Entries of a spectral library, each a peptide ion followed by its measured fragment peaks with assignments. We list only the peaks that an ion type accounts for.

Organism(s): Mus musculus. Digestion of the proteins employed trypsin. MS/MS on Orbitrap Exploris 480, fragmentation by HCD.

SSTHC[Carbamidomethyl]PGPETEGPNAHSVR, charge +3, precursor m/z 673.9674
110.071 433 imm H
175.119 362 y1
227.103 183 internal PE
298.096 119 internal HC[Carbamidomethyl]
361.219 290 y3
385.182 161 a4
390.709 340 y7^2+
395.166 109 b4-18
413.176 309 b4
419.220 478 y8^2+
477.189 100 b9^2+
498.278 407 y4
518.711 119 b10-18^2+
534.266 123 y10^2+
545.210 161 a5
569.316 279 y5
573.207 598 b5
638.308 126 y12-18^2+
647.313 179 y12^2+
675.820 100 y13^2+
683.359 242 y6
715.346 121 y14-18^2+
724.349 433 y14^2+
727.279 481 b7
780.411 601 y7
804.361 131 y15^2+
820.413 116 y8-17
837.431 999 y8
953.378 176 b9
966.473 398 y9
1050.500 125 y10-17
1067.521 443 y10
1196.563 102 y11
ID confidence: 0.99

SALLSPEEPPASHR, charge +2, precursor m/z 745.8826
110.071 106 imm H
159.077 149 b2
175.119 272 y1
199.108 57 internal PE-28
201.124 88 internal LS
227.103 99 internal PE
244.165 84 a3
272.160 485 b3
356.145 90 internal PEE
385.244 89 b4
472.273 61 b5
510.249 162 y9^2+
567.304 67 y5
647.328 57 y6-17
664.352 787 y6
793.395 149 y7
922.431 79 y8
1019.491 999 y9
1106.522 564 y10
1219.606 98 y11
ID confidence: 0.99

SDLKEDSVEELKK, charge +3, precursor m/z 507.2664
129.102 999 y1-18
130.086 295 y1-17
147.113 442 y1
175.071 76 a2
203.066 80 b2
275.207 95 y2
517.335 78 y4
646.381 180 y5
671.285 87 b6-17
757.334 74 b7-18
775.346 90 b7
ID confidence: 0.99

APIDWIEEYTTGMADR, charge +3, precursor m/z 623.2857
136.075 999 imm Y
141.102 124 a2
158.092 67 y1-17
159.092 159 imm W
169.097 120 b2
175.119 397 y1
189.069 59 internal GM
201.124 90 internal ID-28
229.117 61 internal ID
259.092 63 internal EE
302.114 100 internal DW
326.172 255 internal PID
361.183 163 y3
397.209 111 b4
415.199 110 internal IDW
492.221 174 y4
512.249 113 internal PIDW
549.243 629 y5
583.285 125 b5
650.291 529 y6
696.375 108 b6
751.339 334 y7
825.408 103 b7
914.406 70 y8
954.456 130 b8
1154.479 63 y10-18
ID confidence: 0.99

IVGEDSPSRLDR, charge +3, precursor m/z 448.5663
112.087 84 imm R-17
158.092 102 y1-17
175.119 999 y1
185.165 439 a2
290.146 95 y2
403.230 159 y3
415.727 596 y7^2+
473.241 125 y8^2+
566.272 799 y10^2+
615.807 361 y11^2+
646.365 178 y5
726.389 141 y6-17
ID confidence: 0.99